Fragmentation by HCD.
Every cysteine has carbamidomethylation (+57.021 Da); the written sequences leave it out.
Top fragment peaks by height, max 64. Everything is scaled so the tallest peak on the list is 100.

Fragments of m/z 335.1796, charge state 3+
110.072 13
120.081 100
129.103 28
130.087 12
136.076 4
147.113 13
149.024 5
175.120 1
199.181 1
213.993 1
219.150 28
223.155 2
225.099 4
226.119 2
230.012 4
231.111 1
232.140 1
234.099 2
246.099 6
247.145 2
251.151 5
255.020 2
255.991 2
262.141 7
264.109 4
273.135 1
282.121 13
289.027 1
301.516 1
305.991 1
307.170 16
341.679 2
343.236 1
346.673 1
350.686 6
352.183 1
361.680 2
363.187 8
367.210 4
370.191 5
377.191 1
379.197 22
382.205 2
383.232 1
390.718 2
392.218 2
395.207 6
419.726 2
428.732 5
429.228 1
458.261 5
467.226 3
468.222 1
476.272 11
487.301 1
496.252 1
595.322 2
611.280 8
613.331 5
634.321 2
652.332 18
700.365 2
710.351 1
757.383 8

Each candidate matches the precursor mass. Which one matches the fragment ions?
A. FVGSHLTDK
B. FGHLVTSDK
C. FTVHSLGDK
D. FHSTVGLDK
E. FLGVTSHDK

A, i.e. FVGSHLTDK. Ion types: b and y; matched: 12 for A, 3 for B, 3 for C, 3 for D and 3 for E.

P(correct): 0.99
Labelled peaks: 110.072 -> immonium H, 120.081 -> immonium F, 129.103 -> y1-H2O, 130.087 -> y1-NH3, 147.113 -> y1, 219.150 -> a2, 223.155 -> internal HL-CO, 225.099 -> internal SH, 247.145 -> b2, 251.151 -> internal HL, 262.141 -> y2, 264.109 -> internal GSH-H2O, 282.121 -> internal GSH, 307.170 -> y5²⁺, 341.679 -> y6-H2O²⁺, 350.686 -> y6²⁺, 363.187 -> y3, 370.191 -> y7-H2O²⁺, 379.197 -> y7²⁺, 395.207 -> internal GSHL, 419.726 -> y8-H2O²⁺, 428.732 -> y8²⁺, 458.261 -> y4-H2O, 467.226 -> internal HLTD, 476.272 -> y4, 595.322 -> y5-H2O, 613.331 -> y5, 700.365 -> y6, 757.383 -> y7